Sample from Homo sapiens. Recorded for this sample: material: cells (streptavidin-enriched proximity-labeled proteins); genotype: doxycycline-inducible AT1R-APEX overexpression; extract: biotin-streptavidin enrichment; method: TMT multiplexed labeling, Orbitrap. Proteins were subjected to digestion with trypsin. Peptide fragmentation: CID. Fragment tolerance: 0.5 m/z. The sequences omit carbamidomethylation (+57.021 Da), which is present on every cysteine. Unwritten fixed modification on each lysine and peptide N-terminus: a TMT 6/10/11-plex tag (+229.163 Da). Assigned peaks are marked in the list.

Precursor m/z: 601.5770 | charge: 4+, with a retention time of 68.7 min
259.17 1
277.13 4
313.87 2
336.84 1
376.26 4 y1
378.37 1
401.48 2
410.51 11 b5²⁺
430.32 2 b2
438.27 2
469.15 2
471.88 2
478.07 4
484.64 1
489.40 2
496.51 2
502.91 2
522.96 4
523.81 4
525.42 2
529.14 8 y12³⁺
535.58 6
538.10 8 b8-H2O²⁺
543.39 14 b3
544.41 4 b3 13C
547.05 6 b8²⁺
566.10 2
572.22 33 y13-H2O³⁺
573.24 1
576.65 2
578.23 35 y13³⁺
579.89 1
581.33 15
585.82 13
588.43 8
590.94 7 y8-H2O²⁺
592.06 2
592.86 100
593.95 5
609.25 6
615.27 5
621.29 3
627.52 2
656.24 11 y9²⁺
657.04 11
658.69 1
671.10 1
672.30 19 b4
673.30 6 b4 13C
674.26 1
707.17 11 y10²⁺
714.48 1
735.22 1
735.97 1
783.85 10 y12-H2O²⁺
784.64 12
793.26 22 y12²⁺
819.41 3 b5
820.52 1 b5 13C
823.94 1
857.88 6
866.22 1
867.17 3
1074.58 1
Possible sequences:
1. ISIEM(ox)N(deam)GTLEDQLSHLK, probability 0.75